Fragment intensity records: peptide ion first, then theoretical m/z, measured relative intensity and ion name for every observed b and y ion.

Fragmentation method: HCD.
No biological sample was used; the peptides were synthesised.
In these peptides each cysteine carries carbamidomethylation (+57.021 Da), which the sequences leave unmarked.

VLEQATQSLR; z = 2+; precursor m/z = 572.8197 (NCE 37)
1) 175.119=250 <y1>
2) 213.160=485 <b2>
3) 288.203=67 <y2>
4) 302.674=24 <y5++>
5) 338.193=6 <y6++>
6) 342.202=61 <b3>
7) 375.235=242 <y3>
8) 402.222=9 <y7++>
9) 470.261=9 <b4>
10) 503.294=219 <y4>
11) 541.298=7 <b5>
12) 604.341=518 <y5>
13) 675.378=792 <y6>
14) 803.437=679 <y7>
15) 932.480=999 <y8>
16) 1045.564=136 <y9>

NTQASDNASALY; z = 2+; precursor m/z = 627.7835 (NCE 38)
1) 182.081=999 <y1>
2) 216.098=225 <b2>
3) 295.165=241 <y2>
4) 344.156=162 <b3>
5) 415.194=226 <b4>
6) 502.226=59 <b5>
7) 617.253=109 <b6>
8) 731.295=108 <b7>
9) 802.333=116 <b8>

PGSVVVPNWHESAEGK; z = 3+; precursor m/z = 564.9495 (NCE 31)
1) 147.113=126 <y1>
2) 155.081=288 <b2>
3) 204.134=236 <y2>
4) 242.114=268 <b3>
5) 246.127=51 <y5++>
6) 333.177=26 <y3>
7) 341.182=220 <b4>
8) 379.177=88 <y7++>
9) 404.214=14 <y4>
10) 440.250=238 <b5>
11) 472.217=38 <y8++>
12) 491.246=70 <y5>
13) 529.239=42 <y9++>
14) 537.280=18 <b10++>
15) 539.319=151 <b6>
16) 577.765=999 <y10++>
17) 601.801=15 <b11++>
18) 620.289=149 <y6>
19) 627.299=219 <y11++>
20) 645.317=13 <b12++>
21) 676.833=58 <y12++>
22) 726.367=59 <y13++>
23) 757.348=138 <y7>
24) 769.884=33 <y14++>
25) 798.394=71 <y15++>
26) 943.427=76 <y8>
27) 1057.470=42 <y9>
28) 1154.522=449 <y10>
29) 1253.591=51 <y11>
30) 1352.659=19 <y12>

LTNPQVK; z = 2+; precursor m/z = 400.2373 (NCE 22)
1) 147.113=43 <y1>
2) 215.139=402 <b2>
3) 246.181=11 <y2>
4) 293.171=50 <y5++>
5) 329.182=38 <b3>
6) 343.695=28 <y6++>
7) 374.240=28 <y3>
8) 471.293=458 <y4>
9) 585.336=999 <y5>
10) 653.362=12 <b6>
11) 686.383=537 <y6>

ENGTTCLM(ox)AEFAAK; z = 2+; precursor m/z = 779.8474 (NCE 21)
1) 147.113=261 <y1>
2) 218.150=434 <y2>
3) 244.093=179 <b2>
4) 289.187=417 <y3>
5) 301.114=91 <b3>
6) 402.162=196 <b4>
7) 436.255=455 <y4>
8) 503.210=78 <b5>
9) 528.746=118 <y9++>
10) 565.298=260 <y5>
11) 579.270=371 <y10++>
12) 629.794=118 <y11++>
13) 636.335=577 <y6>
14) 658.305=476 <y12++>
15) 663.240=36 <b6>
16) 715.326=153 <y13++>
17) 776.324=67 <b7>
18) 783.371=788 <y7>
19) 896.455=633 <y8>
20) 923.360=50 <b8>
21) 994.397=40 <b9>
22) 1056.485=999 <y9>
23) 1123.439=68 <b10>
24) 1157.533=918 <y10>
25) 1258.581=143 <y11>
26) 1270.508=50 <b11>
27) 1315.602=292 <y12>
28) 1341.545=56 <b12>
29) 1412.582=61 <b13>

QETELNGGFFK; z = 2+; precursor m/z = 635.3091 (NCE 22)
1) 147.113=211 <y1>
2) 258.108=389 <b2>
3) 294.181=175 <y2>
4) 506.759=275 <y9++>
5) 555.293=457 <y5>
6) 669.336=999 <y6>
7) 782.420=597 <y7>
8) 911.462=190 <y8>
9) 1012.510=600 <y9>

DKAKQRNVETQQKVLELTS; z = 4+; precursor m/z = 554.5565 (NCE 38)
1) 106.050=999 <y1>
2) 207.098=528 <y2>
3) 244.129=159 <b2>
4) 315.166=132 <b3>
5) 364.214=25 <b6++>
6) 390.879=18 <b10+++>
7) 421.236=49 <b7++>
8) 433.565=22 <b11+++>
9) 443.261=32 <b4>
10) 470.770=98 <b8++>
11) 476.251=20 <b12+++>
12) 518.950=23 <b13+++>
13) 535.291=193 <b9++>
14) 551.973=151 <b14+++>
15) 562.308=29 <y5>
16) 571.320=42 <b5>
17) 585.815=167 <b10++>
18) 589.667=135 <b15+++>
19) 632.681=114 <b16+++>
20) 649.844=412 <b11++>
21) 661.377=187 <y6>
22) 670.376=60 <b17+++>
23) 713.873=902 <b12++>
24) 727.421=45 <b6>
25) 777.921=263 <b13++>
26) 827.455=214 <b14++>
27) 883.997=92 <b15++>
28) 940.532=87 <b8>
29) 948.518=63 <b16++>
30) 1055.584=32 <b18++>
31) 1069.575=81 <b9>
32) 1170.623=23 <b10>
33) 1298.681=38 <b11>